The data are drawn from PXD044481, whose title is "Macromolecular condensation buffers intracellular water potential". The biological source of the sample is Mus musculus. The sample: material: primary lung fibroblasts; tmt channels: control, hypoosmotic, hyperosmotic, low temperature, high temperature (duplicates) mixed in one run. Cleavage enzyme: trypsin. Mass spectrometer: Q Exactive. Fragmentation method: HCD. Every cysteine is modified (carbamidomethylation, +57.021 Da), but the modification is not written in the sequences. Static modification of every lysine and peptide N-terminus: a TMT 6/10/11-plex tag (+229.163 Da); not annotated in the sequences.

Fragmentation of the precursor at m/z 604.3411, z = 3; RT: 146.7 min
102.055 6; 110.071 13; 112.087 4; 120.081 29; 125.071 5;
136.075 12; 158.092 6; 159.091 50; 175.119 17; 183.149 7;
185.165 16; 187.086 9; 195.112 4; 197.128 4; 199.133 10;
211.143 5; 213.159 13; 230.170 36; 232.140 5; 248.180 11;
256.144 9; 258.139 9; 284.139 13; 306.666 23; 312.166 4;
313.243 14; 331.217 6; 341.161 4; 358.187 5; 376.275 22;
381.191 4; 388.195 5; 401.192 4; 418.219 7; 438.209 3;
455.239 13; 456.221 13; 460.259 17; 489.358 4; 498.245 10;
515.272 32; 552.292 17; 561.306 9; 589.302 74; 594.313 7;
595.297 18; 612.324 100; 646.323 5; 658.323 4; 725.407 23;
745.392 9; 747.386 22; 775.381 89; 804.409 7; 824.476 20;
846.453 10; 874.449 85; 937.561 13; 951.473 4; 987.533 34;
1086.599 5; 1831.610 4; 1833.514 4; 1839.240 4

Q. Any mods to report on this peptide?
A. Nope.

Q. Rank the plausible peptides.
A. TEEWVLVLPPWGR, very strong

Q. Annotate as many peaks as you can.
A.
m/z 102.06: imm(E)
m/z 112.09: imm(R-NH3)
m/z 158.09: y(1)-NH3
m/z 159.09: imm(W)
m/z 175.12: y(1)
m/z 183.15: int LP-CO
m/z 185.17: int VL-CO
m/z 195.11: int PP
m/z 211.14: int LP
m/z 213.16: int VL
m/z 230.17: whole tag
m/z 232.14: y(2)
m/z 256.14: int PW-CO
m/z 258.14: y(4)++
m/z 284.14: int PW
m/z 306.67: y(5)++
m/z 331.22: b(1)
m/z 341.16: int PWG
m/z 381.19: int PPW
m/z 401.19: y(3)-NH3
m/z 418.22: y(3)
m/z 460.26: b(2)
m/z 498.25: y(4)-NH3
m/z 515.27: y(4)
m/z 561.31: a(3)
m/z 589.30: b(3)
m/z 595.30: y(5)-NH3
m/z 612.32: y(5)
m/z 725.41: y(6)
m/z 747.39: a(4)
m/z 775.38: b(4)
m/z 824.48: y(7)
m/z 846.45: a(5)
m/z 874.45: b(5)
m/z 937.56: y(8)
m/z 987.53: b(6)
m/z 1086.60: b(7)

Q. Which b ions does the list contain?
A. b1, b2, b3, b4, b5, b6 and b7.